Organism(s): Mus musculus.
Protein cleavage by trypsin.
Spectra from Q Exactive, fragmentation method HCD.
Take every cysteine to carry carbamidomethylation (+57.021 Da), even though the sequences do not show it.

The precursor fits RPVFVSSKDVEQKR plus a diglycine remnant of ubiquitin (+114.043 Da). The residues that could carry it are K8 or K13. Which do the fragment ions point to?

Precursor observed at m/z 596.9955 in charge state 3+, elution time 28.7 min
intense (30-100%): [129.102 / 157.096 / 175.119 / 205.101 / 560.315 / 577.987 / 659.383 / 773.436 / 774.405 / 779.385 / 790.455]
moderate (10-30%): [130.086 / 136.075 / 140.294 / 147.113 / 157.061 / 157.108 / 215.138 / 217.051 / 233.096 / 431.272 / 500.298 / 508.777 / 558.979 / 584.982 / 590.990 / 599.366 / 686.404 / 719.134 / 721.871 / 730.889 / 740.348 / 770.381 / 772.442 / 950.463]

The residue carrying it is K8: RPVFVSSK[GG]DVEQKR. The observation of y4+ at 560.315, y5+ at 659.383 and y6+ at 774.405 is consistent with K8 and inconsistent with K13.

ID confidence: 99%
Matched peaks: 175.119 = y1+, 431.272 = y3+, 560.315 = y4+, 659.383 = y5+, 774.405 = y6+, 508.777 = y7++, 500.298 = b4+, 599.366 = b5+, 686.404 = b6+, 773.436 = b7+, 157.108 = y1-H2O+, 590.990 = prec-H2O+++